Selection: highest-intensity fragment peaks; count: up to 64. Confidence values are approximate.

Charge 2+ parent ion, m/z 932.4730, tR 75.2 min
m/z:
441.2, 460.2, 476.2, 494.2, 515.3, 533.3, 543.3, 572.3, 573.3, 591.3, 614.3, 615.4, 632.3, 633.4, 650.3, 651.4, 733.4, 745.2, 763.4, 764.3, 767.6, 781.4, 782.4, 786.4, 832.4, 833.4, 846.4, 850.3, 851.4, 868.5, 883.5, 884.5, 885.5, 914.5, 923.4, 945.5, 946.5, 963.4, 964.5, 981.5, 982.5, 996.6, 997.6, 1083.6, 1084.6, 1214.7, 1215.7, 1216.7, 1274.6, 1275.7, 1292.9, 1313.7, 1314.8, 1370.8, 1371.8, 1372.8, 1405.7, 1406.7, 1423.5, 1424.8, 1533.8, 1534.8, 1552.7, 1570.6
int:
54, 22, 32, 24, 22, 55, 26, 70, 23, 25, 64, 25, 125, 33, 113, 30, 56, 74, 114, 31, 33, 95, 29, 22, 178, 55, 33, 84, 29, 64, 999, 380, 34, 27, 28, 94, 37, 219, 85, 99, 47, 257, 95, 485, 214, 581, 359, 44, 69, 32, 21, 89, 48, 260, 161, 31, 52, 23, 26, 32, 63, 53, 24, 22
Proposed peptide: TASAYGVMSIPTLMFFK
Reliability: firm
Mods: none
Theoretical neutral mass: 1862.9311 Da
Mass error: +0.2 ppm
Explained intensity: 86%
Bonds covered: 11 of 16
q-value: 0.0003
Precursor neutral mass: 1862.931 Da
Residues the ladder does not order: T1-A2, S3-A4, T12-L13, F15-K17
Peak annotations: {"y3": 441.2, "b5-H2O": 476.2, "b5": 494.2, "b6-H2O": 533.3, "y4": 572.3, "y4 iso1": 573.3, "b7-H2O": 632.3, "b7-H2O iso1": 633.4, "b7": 650.3, "b7 iso1": 651.4, "b8-H2O": 763.4, "b8-H2O iso1": 764.3, "y13^2": 767.6, "b8": 781.4, "b8 iso1": 782.4, "y6": 786.4, "y15^2": 846.4, "b9-H2O": 850.3, "b9-H2O iso1": 851.4, "b9": 868.5, "y7": 883.5, "y7 iso1": 884.5, "b10-H2O": 963.4, "b10-H2O iso1": 964.5, "b10": 981.5, "b10 iso1": 982.5, "y8": 996.6, "y8 iso1": 997.6, "y9": 1083.6, "y9 iso1": 1084.6, "y10": 1214.7, "y10 iso1": 1215.7, "b13-H2O": 1274.6, "b13-H2O iso1": 1275.7, "y11": 1313.7, "y11 iso1": 1314.8, "y12": 1370.8, "y12 iso1": 1371.8, "b14-H2O": 1405.7, "b14-H2O iso1": 1406.7, "y13": 1533.8, "y13 iso1": 1534.8, "b15-H2O": 1552.7}

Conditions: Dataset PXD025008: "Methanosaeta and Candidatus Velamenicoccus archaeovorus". Experimental condition: run type: fraction series; organism: Methanosaeta and Candidatus Velamenicoccus archaeovorus (enrichment culture); material: cells; medium: methanogenic medium with limonene as carbon source; fraction: gel slice 10. Protein cleavage by trypsin. MS2 spectra: CID, acquired on LTQ Orbitrap Velos. Low-resolution MS/MS; allow 0.5 m/z on fragment masses.